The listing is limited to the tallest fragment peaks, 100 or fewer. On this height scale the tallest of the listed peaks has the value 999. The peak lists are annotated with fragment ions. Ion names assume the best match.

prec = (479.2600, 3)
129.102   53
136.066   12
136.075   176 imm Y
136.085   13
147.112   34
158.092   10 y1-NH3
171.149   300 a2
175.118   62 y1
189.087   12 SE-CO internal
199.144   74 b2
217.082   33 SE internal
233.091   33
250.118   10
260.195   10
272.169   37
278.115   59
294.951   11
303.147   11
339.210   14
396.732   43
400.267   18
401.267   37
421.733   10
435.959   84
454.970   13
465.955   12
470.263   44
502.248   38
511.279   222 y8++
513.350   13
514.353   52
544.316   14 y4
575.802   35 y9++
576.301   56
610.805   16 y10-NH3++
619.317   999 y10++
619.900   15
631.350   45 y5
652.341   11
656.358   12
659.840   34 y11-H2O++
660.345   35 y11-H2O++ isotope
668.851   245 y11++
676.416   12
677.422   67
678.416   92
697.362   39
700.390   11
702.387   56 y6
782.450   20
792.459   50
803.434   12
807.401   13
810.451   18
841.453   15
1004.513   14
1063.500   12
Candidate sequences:
#1 VVSEYRASLQQR | 99%
Modified residues: none; Calculated mass: 1434.7579 Da; Mass error: +0.2 ppm; Intensity explained: 68%; Cleavages seen: 8 of 11; Protein: Protrudin (ZFYVE27, Q5T4F4); Taxon: Homo sapiens; Precursor neutral mass: 1434.758 Da; Order not fixed by the main ion series: Y5-R6, L9-Q11

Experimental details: Taxon: Homo sapiens. The protease here was trypsin. Fragmentation = HCD.